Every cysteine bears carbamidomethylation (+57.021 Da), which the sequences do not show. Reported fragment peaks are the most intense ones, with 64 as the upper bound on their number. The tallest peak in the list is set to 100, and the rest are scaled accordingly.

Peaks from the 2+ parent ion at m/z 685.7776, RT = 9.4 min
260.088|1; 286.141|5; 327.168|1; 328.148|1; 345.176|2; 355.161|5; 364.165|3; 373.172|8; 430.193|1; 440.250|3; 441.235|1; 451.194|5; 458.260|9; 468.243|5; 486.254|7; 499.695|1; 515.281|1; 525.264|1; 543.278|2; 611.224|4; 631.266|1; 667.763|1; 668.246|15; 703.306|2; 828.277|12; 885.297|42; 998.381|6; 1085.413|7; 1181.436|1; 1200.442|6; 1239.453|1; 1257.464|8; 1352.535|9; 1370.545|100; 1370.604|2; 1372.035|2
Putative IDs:
- LGDSLGCGCSCGK, secure, 99%
PTMs: only the fixed ones; Theoretical neutral mass: 1369.5425 Da; Share of listed intensity explained: 91%; Bonds covered: 10 of 12; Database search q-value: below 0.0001; Observed mass: 1369.541 Da; Residues the ladder does not order: C11-K13
Fragment annotation:
| m/z | ion |
|---|---|
| 260.088 | int GDS |
| 286.141 | b3 |
| 345.176 | a4 |
| 355.161 | b4-H2O |
| 364.165 | y3 |
| 373.172 | b4 |
| 451.194 | y4 |
| 458.260 | a5 |
| 468.243 | b5-H2O |
| 486.254 | b5 |
| 499.695 | y9(2+) |
| 515.281 | a6 |
| 525.264 | b6-H2O |
| 543.278 | b6 |
| 611.224 | y5 |
| 668.246 | y6 |
| 703.306 | b7 |
| 828.277 | y7 |
| 885.297 | y8 |
| 998.381 | y9 |
| 1085.413 | y10 |
| 1200.442 | y11 |
| 1239.453 | y12-H2O |
| 1257.464 | y12 |
| 1370.545 | prec |

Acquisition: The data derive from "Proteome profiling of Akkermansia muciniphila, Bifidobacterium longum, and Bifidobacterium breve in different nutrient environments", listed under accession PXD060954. The sample was sourced from Akkermansia muciniphila ATCC BAA-835. Sample conditions: strain: ATCC BAA-835; treatment: monoculture; medium: BHI base medium; material: cell pellet; time: 24 h. The digestion used trypsin. What were the spectra measured on? timsTOF Pro.